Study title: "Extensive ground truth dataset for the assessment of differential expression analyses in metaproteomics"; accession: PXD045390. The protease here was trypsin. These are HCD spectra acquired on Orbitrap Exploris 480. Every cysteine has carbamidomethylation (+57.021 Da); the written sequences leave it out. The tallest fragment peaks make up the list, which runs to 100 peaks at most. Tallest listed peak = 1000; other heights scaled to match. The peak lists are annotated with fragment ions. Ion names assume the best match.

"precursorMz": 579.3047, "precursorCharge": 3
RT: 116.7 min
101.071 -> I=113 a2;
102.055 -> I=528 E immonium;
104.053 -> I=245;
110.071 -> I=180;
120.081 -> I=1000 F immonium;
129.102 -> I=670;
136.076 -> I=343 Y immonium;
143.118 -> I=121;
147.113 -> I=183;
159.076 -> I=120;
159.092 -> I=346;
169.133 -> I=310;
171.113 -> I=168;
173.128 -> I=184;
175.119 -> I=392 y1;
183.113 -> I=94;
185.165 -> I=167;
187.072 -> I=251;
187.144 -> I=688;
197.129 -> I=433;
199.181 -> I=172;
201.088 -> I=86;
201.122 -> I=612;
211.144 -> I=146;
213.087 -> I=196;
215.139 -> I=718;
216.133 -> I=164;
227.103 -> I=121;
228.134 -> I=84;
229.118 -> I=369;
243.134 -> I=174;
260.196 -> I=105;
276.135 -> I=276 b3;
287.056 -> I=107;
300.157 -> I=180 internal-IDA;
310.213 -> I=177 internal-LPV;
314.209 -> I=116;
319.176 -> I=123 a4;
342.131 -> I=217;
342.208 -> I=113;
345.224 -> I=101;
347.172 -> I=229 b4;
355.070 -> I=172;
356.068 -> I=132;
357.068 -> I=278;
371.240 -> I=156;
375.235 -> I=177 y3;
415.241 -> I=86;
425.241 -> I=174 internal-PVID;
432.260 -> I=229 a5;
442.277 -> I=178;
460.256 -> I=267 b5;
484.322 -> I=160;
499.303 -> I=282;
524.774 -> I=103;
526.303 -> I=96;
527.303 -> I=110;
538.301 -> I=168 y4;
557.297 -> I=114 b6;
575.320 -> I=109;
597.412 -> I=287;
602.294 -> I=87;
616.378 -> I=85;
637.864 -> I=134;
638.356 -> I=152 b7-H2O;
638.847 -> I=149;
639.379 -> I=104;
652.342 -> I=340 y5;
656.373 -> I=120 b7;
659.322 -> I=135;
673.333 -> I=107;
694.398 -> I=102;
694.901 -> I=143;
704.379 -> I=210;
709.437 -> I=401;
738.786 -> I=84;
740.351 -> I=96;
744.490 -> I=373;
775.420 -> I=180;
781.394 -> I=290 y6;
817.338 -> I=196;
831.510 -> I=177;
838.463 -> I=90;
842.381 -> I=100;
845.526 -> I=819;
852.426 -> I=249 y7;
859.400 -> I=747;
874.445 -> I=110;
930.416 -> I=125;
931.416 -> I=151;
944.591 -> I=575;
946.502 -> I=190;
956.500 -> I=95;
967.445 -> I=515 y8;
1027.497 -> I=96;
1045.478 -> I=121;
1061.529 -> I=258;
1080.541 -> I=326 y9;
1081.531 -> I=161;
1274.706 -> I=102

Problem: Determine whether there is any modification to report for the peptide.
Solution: No, none to report.

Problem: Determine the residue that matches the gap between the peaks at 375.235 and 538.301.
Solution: For a gap of 163.066, the match is tyrosine (Y), with residue mass 163.063.

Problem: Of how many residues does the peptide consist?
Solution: The peptide has 16 residues.

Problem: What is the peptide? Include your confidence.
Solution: AGFALPVIDAENYTVR (near certain, 99%)
Probable co-eluting peptide: TLVTFIIPVR (2+), giving b2 215.139, b3 314.209, y3 371.240, y4 484.322, y5 597.412, y7 845.526, y8 944.591